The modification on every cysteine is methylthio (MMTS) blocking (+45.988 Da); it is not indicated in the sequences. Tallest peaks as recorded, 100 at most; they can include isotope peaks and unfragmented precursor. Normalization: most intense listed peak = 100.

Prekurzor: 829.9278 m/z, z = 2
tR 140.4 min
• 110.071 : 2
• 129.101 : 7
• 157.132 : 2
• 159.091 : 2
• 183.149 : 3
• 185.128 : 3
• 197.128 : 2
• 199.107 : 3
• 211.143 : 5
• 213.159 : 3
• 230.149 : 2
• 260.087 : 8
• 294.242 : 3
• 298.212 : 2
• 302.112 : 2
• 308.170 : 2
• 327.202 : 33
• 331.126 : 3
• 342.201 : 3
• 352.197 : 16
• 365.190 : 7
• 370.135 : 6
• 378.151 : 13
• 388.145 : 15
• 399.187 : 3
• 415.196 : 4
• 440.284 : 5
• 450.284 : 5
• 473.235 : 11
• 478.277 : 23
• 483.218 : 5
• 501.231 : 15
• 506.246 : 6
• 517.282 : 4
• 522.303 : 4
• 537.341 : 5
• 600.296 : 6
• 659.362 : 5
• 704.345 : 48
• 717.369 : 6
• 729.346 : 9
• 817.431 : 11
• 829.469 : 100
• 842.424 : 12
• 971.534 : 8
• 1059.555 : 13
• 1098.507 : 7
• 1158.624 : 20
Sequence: SGDAGIVELIPTKPLC (confidence 99%)
Precursor error: -0.5 ppm; Explained intensity: 54%; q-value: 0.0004; Specificity: one end was not made by the enzyme; Order not fixed by the main ion series: S1-D3, P11-T12, P14-C16
Explained peaks: 378.151 (y3) | 506.246 (y4) | 704.345 (y6) | 817.431 (y7) | 1059.555 (y9) | 1158.624 (y10) | 260.087 (b3) | 331.126 (b4) | 388.145 (b5) | 501.231 (b6) | 600.296 (b7) | 729.346 (b8) | 842.424 (b9) | 370.135 (b5-18) | 483.218 (b6-18) | 473.235 (a6) | 183.149 (IP-28 internal) | 199.107 (PT internal) | 211.143 (IP internal) | 213.159 (IV internal) | 230.149 (TK internal) | 327.202 (PTK internal) | 342.201 (IVE internal) | 440.284 (IPTK internal) | 537.341 (PTKPL internal)

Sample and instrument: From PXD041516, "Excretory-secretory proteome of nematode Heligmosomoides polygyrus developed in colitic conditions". The biological material was derived from Heligmosomoides polygyrus bakeri. Sample details: material: excretory-secretory products; time: L4 stage (6 days post infection). Proteins were cut into peptides with trypsin. The instrument in this experiment was LTQ Orbitrap Elite.